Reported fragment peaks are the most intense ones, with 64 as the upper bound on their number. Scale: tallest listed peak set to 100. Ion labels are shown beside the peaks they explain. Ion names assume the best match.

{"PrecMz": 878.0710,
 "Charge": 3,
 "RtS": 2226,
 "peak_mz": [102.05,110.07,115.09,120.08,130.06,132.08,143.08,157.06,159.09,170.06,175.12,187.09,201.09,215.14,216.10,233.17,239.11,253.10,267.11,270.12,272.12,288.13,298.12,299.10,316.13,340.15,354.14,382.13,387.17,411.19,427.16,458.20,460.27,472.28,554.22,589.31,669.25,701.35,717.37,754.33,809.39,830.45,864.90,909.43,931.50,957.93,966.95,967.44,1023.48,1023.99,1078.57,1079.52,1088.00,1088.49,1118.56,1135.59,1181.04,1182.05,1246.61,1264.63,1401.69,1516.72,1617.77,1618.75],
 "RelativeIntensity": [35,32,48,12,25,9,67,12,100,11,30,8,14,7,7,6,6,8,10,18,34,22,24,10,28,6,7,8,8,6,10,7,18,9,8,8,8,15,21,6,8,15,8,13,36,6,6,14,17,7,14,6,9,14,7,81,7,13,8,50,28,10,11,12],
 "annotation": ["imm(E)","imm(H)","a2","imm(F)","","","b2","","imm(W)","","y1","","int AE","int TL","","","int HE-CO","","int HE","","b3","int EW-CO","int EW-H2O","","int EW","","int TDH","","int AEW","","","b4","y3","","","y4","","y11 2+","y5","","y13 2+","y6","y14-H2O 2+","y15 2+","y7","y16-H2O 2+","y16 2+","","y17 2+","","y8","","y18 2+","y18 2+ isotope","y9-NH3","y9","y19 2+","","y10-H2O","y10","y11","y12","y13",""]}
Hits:
  AAEWELDAETDHEGFTLQEWVR	confident, 99%
PTMs: none
Bond coverage: 18 of 21
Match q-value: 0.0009
Protein match: Dihydrofolate reductase HdrA (hdrA, P15093)
Location: 136-157
Precursor neutral mass: 2631.191 Da
Specificity: one end was not made by the enzyme
Order not fixed by the main ion series: A8-E9, W20-V21

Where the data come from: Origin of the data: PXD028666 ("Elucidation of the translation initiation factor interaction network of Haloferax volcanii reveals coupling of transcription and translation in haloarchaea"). This sample is of Haloferax volcanii origin. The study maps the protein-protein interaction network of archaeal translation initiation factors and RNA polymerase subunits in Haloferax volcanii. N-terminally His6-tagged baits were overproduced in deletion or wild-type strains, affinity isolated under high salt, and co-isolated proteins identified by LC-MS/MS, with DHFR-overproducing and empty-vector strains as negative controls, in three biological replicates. Nickel-chelating Sepharose affinity eluates dialyzed, trypsin digested, C18 desalted; nanoLC on 50 cm C18 column, Orbitrap Velos Pro, data-dependent CID or HCD MS/MS; Proteome Discoverer SEQUEST search. Recorded for this sample: material: cytoplasmic extract, nickel affinity eluate; extract: His6-tag co-affinity isolation, tryptic digest. The digesting enzyme was trypsin. The instrument in this experiment was LTQ Orbitrap Velos; ions were fragmented by HCD.